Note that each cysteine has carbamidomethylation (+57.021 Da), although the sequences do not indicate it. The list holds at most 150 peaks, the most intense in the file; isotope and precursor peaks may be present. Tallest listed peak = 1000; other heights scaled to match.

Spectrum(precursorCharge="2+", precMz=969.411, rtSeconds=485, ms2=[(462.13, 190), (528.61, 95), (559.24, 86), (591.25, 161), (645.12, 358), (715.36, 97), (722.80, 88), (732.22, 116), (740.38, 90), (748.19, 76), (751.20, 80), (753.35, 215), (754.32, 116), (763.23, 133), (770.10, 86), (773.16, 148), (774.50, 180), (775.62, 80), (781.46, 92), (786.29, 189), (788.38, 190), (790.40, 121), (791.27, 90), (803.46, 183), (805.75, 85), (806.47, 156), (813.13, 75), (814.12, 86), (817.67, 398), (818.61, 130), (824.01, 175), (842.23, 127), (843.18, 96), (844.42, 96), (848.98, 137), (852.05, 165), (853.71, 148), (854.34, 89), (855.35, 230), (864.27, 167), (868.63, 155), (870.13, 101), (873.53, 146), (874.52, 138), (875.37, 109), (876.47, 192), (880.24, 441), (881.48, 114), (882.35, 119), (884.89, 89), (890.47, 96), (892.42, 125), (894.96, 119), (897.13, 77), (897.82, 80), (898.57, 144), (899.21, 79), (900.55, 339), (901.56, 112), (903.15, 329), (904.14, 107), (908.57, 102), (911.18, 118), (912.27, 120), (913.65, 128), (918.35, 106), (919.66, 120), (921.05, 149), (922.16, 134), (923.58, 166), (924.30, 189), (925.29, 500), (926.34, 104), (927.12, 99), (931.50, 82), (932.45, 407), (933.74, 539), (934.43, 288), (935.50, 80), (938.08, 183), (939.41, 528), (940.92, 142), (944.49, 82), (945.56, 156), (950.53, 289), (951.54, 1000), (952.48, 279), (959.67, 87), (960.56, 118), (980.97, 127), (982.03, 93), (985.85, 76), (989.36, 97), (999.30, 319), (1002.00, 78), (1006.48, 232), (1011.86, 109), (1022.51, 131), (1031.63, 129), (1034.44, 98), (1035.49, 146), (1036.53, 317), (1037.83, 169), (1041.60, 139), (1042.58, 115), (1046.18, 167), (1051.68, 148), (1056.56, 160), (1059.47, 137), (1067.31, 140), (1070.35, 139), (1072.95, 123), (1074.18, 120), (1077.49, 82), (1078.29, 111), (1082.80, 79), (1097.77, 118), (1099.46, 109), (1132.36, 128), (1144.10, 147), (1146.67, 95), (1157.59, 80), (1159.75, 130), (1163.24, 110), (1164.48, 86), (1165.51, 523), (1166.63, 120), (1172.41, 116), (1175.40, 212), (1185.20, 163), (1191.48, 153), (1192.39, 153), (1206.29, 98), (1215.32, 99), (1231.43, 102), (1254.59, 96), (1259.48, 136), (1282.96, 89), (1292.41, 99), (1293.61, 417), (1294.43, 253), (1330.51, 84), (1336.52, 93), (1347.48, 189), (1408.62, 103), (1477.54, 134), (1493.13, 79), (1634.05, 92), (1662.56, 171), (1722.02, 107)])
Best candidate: RMQNDSAENETAEGEEK
ID confidence: 99%
Formula: C74H120N24O35S
Explained intensity: 17%
Backbone bonds with an ion: 10 of 16
Observed mass: 1936.807 Da
Residues whose order the peaks leave open: R1-N4, T11-A12, G14-E15, E16-K17
Peak assignments: 462.13: y4; 591.25: y5; 763.23: y7; 892.42: y8; 1006.48: y9; 1293.61: y12; 1408.62: y13; 645.12: b5; 732.22: b6; 803.46: b7; 932.45: b8; 1175.40: b10; 1347.48: b12; 1662.56: b15; 715.36: b6-17; 786.29: b7-17; 1157.59: b10-18; 1259.48: b11-17; 1330.51: b12-17; 960.56: p-18^2+; 1294.43: y12 isotope

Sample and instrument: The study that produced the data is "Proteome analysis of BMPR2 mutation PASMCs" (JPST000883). Sample species: Mus musculus. Experimental condition: material: pulmonary artery smooth muscle cells; treatment: hypoxia. The sample was digested using trypsin. Spectra were acquired on Orbitrap Fusion ETD. Low-resolution MS/MS; allow 0.5 m/z on fragment masses.